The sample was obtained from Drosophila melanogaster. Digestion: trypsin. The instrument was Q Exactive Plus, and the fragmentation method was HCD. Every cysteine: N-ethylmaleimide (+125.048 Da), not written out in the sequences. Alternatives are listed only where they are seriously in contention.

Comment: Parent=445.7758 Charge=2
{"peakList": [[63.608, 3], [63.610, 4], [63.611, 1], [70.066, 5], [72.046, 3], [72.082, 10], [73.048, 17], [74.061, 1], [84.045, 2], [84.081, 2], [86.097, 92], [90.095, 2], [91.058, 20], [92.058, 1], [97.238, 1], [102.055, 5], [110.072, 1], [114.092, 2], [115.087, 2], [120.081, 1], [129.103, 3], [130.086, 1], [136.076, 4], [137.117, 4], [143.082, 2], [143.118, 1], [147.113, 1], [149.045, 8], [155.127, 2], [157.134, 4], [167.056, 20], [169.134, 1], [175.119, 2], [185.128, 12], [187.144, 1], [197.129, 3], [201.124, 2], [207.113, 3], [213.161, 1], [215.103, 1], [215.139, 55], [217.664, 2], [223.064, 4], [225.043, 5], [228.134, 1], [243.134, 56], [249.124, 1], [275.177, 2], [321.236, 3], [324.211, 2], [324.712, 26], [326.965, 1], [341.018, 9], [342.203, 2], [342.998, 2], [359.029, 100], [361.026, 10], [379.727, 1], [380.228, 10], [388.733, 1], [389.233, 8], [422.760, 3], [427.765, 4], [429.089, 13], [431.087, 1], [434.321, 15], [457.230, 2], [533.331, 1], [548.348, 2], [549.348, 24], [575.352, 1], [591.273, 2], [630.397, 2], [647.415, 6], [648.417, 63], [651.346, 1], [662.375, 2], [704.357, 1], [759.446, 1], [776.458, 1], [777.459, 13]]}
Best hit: LEVDIK[+8.0142]R[+10.0083]
Confidence: 99%
PTMs: a heavy SILAC label on K6 and a heavy SILAC label on R7 | Precursor mass error: +2.1 ppm | Matched intensity: 56% | Backbone bonds with an ion: 6 of 6 | Order not shown by the fragments: none
Peaks accounted for:
* 72.082 = imm. V
* 84.045 = imm. E-18
* 86.097 = imm. L/I
* 102.055 = imm. E
* 185.128 = y1
* 215.103 = int(VD)
* 215.139 = a2
* 243.134 = b2
* 275.177 = y4^2+
* 321.236 = y2
* 324.712 = y5^2+
* 342.203 = b3
* 380.228 = y6-18^2+
* 389.233 = y6^2+
* 434.321 = y3
* 457.230 = b4
* 549.348 = y4
* 648.417 = y5
* 759.446 = y6-18
* 777.459 = y6